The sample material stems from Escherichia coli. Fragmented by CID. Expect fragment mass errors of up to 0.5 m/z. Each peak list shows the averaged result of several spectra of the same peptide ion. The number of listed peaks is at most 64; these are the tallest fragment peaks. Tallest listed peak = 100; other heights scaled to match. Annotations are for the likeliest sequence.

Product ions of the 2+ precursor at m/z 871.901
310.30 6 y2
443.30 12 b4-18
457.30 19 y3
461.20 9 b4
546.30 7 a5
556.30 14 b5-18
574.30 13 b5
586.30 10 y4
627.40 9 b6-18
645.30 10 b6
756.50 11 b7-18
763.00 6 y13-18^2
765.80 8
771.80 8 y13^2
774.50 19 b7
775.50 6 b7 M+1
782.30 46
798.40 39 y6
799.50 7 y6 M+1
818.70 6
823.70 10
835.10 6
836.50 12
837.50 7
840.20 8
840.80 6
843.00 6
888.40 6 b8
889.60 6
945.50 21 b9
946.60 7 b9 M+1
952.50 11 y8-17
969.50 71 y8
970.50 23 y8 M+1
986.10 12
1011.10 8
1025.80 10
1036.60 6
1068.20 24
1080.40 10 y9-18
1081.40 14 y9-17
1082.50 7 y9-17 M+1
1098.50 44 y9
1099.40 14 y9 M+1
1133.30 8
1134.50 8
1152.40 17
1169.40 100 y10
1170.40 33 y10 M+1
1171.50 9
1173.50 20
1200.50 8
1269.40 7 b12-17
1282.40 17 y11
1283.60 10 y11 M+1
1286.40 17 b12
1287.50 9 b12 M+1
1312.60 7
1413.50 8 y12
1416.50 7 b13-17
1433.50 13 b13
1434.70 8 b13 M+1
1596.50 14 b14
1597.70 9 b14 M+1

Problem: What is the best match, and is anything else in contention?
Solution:
* SLEMIAENGPDEFYK [99%]

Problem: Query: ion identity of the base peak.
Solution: m/z 1169.40 is assigned as y10, that is, the last 10 residues (AENGPDEFYK), charge 1+.

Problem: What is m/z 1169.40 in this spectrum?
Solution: The identity of the m/z 1169.40 peak is y10: the last 10 residues (AENGPDEFYK), charge 1+.

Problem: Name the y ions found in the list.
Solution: y2, y3, y4, y6, y8, y9, y10, y11, y12 and y13.